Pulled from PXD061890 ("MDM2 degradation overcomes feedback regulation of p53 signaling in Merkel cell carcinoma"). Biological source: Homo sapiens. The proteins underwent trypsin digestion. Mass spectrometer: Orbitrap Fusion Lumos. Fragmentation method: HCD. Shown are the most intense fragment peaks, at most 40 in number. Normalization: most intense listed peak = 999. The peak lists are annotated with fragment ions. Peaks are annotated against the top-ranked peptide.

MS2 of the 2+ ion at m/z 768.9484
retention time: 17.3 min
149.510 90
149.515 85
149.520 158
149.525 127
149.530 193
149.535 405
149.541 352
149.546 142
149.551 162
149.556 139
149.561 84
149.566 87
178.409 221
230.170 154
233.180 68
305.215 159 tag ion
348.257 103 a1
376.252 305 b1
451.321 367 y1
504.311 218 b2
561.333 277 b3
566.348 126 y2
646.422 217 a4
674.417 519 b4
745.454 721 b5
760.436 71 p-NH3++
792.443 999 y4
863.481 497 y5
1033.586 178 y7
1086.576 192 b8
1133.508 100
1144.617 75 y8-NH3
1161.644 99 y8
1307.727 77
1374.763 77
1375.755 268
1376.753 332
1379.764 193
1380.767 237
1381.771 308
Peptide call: [+304.2071]-AQGIAPEDK[+304.2071] (firm, 99%)
PTMs: a TMTpro tag on the N-terminus and a TMTpro tag on K9; Monoisotopic mass: 1535.8805 Da; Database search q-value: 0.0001; From protein: Peptidyl-prolyl cis-trans isomerase D (PPID, Q08752); Taxon: Homo sapiens; Measured neutral mass: 1535.882 Da; Residues the ladder does not order: P6-E7